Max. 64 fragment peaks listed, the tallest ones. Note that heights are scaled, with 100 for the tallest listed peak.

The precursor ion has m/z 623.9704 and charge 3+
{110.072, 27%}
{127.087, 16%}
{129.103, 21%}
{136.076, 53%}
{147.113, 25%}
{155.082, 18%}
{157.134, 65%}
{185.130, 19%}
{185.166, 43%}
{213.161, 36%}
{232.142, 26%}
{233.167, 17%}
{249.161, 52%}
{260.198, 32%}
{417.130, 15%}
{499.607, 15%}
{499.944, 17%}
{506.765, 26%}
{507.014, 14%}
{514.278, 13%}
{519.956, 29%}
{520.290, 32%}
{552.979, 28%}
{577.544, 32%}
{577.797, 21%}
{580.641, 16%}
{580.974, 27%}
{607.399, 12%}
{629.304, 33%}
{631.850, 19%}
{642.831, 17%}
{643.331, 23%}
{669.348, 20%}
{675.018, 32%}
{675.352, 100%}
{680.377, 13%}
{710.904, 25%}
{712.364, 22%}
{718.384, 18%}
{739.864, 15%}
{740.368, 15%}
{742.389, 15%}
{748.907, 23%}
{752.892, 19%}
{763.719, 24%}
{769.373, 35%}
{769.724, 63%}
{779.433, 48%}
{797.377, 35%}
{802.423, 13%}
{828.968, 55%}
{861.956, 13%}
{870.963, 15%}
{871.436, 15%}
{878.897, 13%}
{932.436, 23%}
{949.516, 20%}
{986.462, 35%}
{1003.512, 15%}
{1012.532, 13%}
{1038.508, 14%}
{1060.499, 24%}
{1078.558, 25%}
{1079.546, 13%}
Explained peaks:
| m/z | ion |
|---|---|
| 147.11 | y1+ +K |
| 260.20 | y2+ +L |
| 949.52 | y8+ |
| 1078.56 | y9+ +E |
| 739.86 | y13++ |
| 797.38 | y14++ +D |
| 129.10 | y1-H2O+ |
| 249.16 | a2+ |
| 136.08 | immonium Y |
| 740.37 | y13++ isotope |
Proposed peptides:
- LYDGEDVEGFNQKDLK	fairly high
Elemental formula: C82H124N20O30 | Calculated monoisotopic mass: 1868.8792 Da | Precursor error: +5.4 ppm | Explained intensity: 17% | Bonds covered: 6 of 15 | From protein: PrkA serine protein kinase C-terminal domain (DEACI_1900, A0A8S0XBH5) | Taxon: Acididesulfobacillus acetoxydans | Residues the ladder does not order: L1-Y2, G4-V7, G9-D14

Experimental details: Material from Acididesulfobacillus acetoxydans was analysed. Experimental condition: strain: DSM 29876; material: cells; medium: anoxic basal medium with glycerol and yeast extract; time: mid-exponential phase; treatment: sulfate as electron acceptor (20 mM sulfate). Enzyme used for proteolysis: trypsin. The spectra come from Orbitrap Exploris 480, and fragmentation was by HCD.